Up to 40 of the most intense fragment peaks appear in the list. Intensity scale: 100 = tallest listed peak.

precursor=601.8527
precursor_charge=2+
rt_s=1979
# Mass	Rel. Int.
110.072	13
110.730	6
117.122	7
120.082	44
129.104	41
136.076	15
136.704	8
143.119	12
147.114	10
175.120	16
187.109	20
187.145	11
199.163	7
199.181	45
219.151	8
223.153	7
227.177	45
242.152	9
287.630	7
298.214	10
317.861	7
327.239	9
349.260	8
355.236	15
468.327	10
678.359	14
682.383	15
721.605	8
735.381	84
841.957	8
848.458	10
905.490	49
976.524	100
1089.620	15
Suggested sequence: ILAGLGGFDRLA
Confidence: almost certain
Modified residues: none
Calculated mass: 1201.6819 Da
Mass error: +7.4 ppm
Share of listed intensity explained: 66%
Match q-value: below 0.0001
Protein match: Lytic transglycosylase catalytic (DEACI_0242, A0A8S0X709)
Residues the ladder does not order: G7-A12
Peaks accounted for: [(120.082, "F immonium"), (199.181, "a2"), (227.177, "b2"), (242.152, "int(LAG)"), (298.214, "b3"), (327.239, "a4"), (355.236, "b4"), (468.327, "b5"), (678.359, "y6"), (735.381, "y7"), (848.458, "y8"), (905.490, "y9"), (976.524, "y10"), (1089.620, "y11")]

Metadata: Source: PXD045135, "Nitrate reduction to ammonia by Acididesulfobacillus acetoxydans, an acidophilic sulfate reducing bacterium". Origin (species): Acididesulfobacillus acetoxydans. The sample: strain: DSM 29876; material: cells; medium: anoxic basal medium with glycerol and yeast extract; time: mid-exponential phase; treatment: nitrate as electron acceptor (20 mM nitrate). The digest was prepared with trypsin. Measured on Orbitrap Exploris 480 (HCD).